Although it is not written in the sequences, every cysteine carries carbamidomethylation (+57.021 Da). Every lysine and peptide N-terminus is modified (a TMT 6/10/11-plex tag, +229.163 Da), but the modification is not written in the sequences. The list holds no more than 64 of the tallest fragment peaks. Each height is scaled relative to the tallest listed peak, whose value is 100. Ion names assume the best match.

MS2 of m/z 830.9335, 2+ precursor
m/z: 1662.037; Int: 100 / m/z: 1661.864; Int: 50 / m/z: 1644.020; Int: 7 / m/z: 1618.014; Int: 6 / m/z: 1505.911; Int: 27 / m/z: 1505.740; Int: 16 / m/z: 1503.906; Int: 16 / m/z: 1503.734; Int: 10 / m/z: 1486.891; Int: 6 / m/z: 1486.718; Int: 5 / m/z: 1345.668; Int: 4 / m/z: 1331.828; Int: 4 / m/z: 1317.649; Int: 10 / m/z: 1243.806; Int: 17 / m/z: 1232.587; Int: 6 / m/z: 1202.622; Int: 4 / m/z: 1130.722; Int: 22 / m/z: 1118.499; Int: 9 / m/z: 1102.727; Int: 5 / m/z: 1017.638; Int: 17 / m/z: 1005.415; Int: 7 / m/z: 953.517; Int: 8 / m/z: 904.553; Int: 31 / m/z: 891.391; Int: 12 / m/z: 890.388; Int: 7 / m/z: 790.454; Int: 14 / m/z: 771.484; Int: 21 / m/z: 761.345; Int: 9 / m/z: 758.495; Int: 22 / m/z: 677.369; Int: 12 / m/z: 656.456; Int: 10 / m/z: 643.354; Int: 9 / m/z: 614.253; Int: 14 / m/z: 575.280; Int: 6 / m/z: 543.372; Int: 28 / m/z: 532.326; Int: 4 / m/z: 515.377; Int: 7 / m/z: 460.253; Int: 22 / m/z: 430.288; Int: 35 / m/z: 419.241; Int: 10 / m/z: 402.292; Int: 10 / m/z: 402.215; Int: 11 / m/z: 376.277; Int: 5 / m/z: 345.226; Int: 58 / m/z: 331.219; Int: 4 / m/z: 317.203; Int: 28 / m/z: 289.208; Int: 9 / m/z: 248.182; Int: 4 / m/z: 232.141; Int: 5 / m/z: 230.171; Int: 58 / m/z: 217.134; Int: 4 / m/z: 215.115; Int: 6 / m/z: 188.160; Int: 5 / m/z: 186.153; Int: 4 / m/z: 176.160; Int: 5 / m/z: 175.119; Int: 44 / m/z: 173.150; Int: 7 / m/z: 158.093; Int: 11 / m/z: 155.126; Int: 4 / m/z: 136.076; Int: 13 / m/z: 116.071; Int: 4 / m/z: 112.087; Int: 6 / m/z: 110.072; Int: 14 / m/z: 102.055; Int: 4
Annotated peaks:
y1 +R	175.119
y2 +G	232.141
y3 +L	345.226
y4 +D	460.253
y5 +D	575.280
y7 +GE	761.345
y8 +E	890.388
y9 +D	1005.415
y10 +I	1118.499
b1 +S	317.203
b2 +L	430.288
b3 +I	543.372
b4 +I	656.456
b5 +D	771.484
y1-NH3	158.093
y2-NH3	215.115
a1	289.208
a2	402.292
a3	515.377
imm. E	102.055
imm. R-NH3	112.087
whole tag	230.171
Potential peptides:
1) SLIIDEGEDDLGR	almost certain, 99%
Mods: only the fixed ones; Elemental formula: C67[13C]4H118N17[15N]O27; Monoisotopic mass: 1659.8518 Da; Share of listed intensity explained: 42%; Bonds covered: 11 of 12

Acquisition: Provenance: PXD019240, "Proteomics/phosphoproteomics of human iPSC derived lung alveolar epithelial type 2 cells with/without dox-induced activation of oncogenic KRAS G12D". The origin of the sample is Homo sapiens. Sample details: strain: iPSC line with NKX2-1 GFP and SFTPC tdTomato reporters; material: iPSC-derived alveolar epithelial type 2 cells; genotype: doxycycline-inducible KRAS G12D in AAVS1; extract: whole proteome; tmt mix: doxycycline vs vehicle. Digestion enzyme: trypsin. Tandem mass spectra were obtained on Q Exactive HF-X. Fragment peaks have been charge-reduced to 1+ wherever their charge could be determined.